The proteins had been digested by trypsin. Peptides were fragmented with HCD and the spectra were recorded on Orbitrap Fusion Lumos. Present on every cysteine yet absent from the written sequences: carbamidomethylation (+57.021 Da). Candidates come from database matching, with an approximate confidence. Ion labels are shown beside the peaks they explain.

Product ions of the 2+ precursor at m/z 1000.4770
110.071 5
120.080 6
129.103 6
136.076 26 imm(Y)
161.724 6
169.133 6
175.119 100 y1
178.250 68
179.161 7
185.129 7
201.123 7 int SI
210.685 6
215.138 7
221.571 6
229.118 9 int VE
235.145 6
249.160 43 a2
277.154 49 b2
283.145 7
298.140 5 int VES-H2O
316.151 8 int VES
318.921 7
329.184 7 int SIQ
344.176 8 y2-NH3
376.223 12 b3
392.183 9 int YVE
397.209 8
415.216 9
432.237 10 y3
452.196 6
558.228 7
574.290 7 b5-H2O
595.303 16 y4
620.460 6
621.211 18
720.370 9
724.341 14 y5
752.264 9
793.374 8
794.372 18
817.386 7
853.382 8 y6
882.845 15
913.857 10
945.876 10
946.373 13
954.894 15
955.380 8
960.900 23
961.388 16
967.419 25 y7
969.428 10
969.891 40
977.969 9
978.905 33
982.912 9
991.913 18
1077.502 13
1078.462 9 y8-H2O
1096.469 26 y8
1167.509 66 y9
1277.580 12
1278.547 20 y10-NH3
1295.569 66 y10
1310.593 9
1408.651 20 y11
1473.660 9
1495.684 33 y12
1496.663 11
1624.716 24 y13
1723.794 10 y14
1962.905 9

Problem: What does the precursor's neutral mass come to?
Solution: It is 1998.939 Da, since (m/z − 1.00728) × 2 gives that value.

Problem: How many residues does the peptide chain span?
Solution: The peptide has 16 residues.

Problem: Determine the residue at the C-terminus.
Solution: Arginine, i.e. R.

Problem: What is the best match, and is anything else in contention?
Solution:
  LYVESIQAENEEYAWR | very strong, 99%

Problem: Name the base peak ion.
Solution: Ion y1 is the peak at m/z 175.119: the last residue (R), charge 1+.

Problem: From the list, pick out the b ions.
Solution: b2 and b3.

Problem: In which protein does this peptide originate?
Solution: HAD-superfamily hydrolase subfamily IIB (Moth_0257, Q2RLU7), residues 113 to 128; number of other genes with the same peptide: 1.